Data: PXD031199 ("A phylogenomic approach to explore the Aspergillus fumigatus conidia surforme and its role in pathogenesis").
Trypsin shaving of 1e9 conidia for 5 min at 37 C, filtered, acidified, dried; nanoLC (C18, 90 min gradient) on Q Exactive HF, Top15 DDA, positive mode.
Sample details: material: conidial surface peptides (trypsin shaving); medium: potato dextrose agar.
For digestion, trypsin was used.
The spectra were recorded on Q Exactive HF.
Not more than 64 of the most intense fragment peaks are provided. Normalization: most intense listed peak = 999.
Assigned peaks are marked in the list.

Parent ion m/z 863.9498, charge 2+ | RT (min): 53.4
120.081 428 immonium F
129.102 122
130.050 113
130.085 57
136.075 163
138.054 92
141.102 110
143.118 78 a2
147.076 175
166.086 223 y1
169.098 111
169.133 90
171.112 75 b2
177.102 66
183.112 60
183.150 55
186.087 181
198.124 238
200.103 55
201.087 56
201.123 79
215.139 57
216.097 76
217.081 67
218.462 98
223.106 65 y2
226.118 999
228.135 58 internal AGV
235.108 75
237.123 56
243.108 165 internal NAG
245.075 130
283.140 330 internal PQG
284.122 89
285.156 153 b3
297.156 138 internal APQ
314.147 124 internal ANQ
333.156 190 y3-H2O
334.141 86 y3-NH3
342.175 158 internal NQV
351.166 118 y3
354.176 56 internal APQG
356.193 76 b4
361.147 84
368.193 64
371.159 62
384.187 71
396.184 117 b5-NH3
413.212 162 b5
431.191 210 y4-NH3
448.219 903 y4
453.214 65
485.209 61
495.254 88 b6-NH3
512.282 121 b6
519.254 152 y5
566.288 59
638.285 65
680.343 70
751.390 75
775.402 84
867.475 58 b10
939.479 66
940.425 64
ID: AVNAGVLGNANQVAPQGF (almost certain, 99%)
Modified residues: none
Chemical formula: C75H119N23O24
Error: +3.0 ppm
Cleavages seen: 11 of 17
Precursor neutral mass: 1725.885 Da
Peptide ends: one end was not made by the enzyme